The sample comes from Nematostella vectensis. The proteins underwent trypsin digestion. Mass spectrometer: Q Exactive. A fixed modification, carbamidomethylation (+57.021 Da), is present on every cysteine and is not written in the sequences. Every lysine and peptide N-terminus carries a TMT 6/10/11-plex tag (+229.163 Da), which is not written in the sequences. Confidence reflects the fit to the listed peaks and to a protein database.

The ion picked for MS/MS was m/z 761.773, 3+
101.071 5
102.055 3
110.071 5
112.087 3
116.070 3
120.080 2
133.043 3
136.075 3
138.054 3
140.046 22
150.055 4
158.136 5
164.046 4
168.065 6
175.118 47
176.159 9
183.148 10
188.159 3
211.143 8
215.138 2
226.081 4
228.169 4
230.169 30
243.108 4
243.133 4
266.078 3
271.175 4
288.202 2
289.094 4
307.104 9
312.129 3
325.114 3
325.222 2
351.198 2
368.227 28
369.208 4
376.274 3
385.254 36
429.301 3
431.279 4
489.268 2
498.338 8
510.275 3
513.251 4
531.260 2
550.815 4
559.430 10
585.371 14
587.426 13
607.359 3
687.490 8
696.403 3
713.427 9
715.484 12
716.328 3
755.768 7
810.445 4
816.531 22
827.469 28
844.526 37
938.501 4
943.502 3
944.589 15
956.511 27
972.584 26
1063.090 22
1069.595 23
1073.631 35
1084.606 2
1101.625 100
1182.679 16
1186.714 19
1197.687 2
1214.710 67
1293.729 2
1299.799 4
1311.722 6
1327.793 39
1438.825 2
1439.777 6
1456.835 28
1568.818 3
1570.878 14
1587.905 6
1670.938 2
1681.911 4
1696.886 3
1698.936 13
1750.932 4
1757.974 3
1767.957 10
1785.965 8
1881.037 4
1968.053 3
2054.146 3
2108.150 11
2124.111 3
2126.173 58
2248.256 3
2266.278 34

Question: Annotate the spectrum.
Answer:
175.12,y1 +R
288.20,y2 +L
385.25,y3 +P
498.34,y4 +I
585.37,y5 +S
713.43,y6 +Q
827.47,y7 +N
956.51,y8 +E
1069.60,y9 +L
1182.68,y10 +L
1311.72,y11 +E
1439.78,y12 +Q
1568.82,y13 +E
1696.89,y14 +Q
587.43,b1 +K
715.48,b2 +Q
844.53,b3 +E
972.58,b4 +Q
1101.63,b5 +E
1214.71,b6 +L
1327.79,b7 +L
1456.84,b8 +E
1570.88,b9 +N
1698.94,b10 +Q
1785.97,b11 +S
271.18,y2-17
368.23,y3-17
696.40,y6-17
810.45,y7-17
938.50,y8-18
1084.61,b5-17
1197.69,b6-17
1438.83,b8-18
1681.91,b10-17
1767.96,b11-18
1881.04,b12-18
559.43,a1
687.49,a2
816.53,a3
944.59,a4
1073.63,a5
1186.71,a6
1299.80,a7
1670.94,a10
1757.97,a11
755.77,prec-18(3+)
183.15,int. IP-28
211.14,int. IP
215.14,int. EL-28
243.11,int. NQ
243.13,int. EL
101.07,immonium Q
102.06,immonium E
112.09,immonium R-17
230.17,intact tag

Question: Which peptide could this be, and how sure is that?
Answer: KQEQELLENQSIPLR, secure

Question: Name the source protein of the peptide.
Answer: Adenylate kinase 7 (NEMVEDRAFT_v1g170937, A7SIC3), residues 651 to 665.